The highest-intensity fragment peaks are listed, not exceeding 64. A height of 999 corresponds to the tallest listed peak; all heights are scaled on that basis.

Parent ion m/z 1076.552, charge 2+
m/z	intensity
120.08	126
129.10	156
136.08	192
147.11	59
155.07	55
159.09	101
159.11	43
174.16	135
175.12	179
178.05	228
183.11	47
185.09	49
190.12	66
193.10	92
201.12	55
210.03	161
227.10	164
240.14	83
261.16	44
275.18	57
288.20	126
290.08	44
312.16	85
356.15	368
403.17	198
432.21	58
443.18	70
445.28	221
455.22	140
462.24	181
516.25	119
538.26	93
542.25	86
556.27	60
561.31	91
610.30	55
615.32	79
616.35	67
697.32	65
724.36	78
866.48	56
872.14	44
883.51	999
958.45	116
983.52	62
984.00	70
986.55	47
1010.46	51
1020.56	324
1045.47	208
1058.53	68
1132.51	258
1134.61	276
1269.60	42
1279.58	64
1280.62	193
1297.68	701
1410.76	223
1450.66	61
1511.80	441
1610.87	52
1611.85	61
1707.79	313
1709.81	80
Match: VSPEEVTIYNHPGIQAELR
Probability: 99%
Modified residues: none
Chemical formula: C95H150N26O31
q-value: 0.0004
Protein's organism: Homo sapiens
Stretches of unproven order: V1-S2, P3-E5, P12-I14, Q15-E17
Identified fragments: 175.12 -> y1; 288.20 -> y2; 616.35 -> y5; 883.51 -> y8; 1020.56 -> y9; 1134.61 -> y10; 1297.68 -> y11; 1410.76 -> y12; 1511.80 -> y13; 1610.87 -> y14; 983.52 -> y17++; 542.25 -> b5; 866.48 -> y8-NH3; 724.36 -> b7-H2O; 159.11 -> a2; 183.11 -> VT-H2O internal; 185.09 -> SP internal; 201.12 -> VT internal; 227.10 -> PE internal; 356.15 -> PEE internal; 443.18 -> SPEE internal; 455.22 -> PEEV internal; 556.27 -> PEEVT internal; 136.08 -> immonium Y

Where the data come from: The sample under study is from Homo sapiens. Proteolytic enzyme: trypsin. The instrument in this experiment was Q Exactive. Multiply charged fragments may be listed at their singly charged m/z, since the data were charge-deconvoluted.